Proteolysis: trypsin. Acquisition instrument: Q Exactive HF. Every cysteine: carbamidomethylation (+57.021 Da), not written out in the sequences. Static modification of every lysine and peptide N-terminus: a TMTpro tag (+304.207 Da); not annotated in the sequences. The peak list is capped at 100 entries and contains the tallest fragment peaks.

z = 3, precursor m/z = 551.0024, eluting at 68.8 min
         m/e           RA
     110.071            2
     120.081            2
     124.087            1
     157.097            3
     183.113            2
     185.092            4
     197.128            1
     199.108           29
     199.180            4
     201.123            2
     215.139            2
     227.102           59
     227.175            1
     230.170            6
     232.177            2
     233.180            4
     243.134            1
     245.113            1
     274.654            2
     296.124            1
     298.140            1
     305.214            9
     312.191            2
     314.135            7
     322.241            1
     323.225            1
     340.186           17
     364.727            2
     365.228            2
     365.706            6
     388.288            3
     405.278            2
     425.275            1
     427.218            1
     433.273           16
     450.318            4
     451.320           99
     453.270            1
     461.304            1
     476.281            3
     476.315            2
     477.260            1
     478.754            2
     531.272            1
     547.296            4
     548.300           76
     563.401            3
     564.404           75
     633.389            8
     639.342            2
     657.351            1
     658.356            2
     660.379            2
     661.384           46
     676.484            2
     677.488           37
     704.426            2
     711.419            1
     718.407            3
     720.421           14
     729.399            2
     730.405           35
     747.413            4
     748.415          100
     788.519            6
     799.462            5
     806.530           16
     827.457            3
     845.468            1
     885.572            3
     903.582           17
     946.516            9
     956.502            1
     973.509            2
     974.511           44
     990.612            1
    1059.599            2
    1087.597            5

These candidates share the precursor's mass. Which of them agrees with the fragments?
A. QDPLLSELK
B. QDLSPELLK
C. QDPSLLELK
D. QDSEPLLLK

B

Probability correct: 0.99
Annotation: 157.097: internal SP-CO | 183.113: internal LS-H2O | 185.092: internal SP | 199.108: internal PE-CO | 199.180: internal LL-CO | 201.123: internal LS | 215.139: internal EL-CO | 227.102: internal PE | 227.175: internal LL | 243.134: internal EL | 296.124: internal SPE-H2O | 305.214: tag ion | 314.135: internal SPE | 340.186: internal PEL | 405.278: a1 | 427.218: internal LSPE | 433.273: b1 | 451.320: y1 | 453.270: internal PELL | 531.272: b2-NH3 | 548.300: b2 | 564.404: y2 | 633.389: a3 | 661.384: b3 | 677.488: y3 | 720.421: a4 | 730.405: b4-H2O | 748.415: b4 | 788.519: y4-H2O | 806.530: y4 | 827.457: b5-H2O | 845.468: b5 | 885.572: y5-H2O | 903.582: y5 | 946.516: a6 | 956.502: b6-H2O | 974.511: b6 | 990.612: y6 | 1059.599: a7 | 1087.597: b7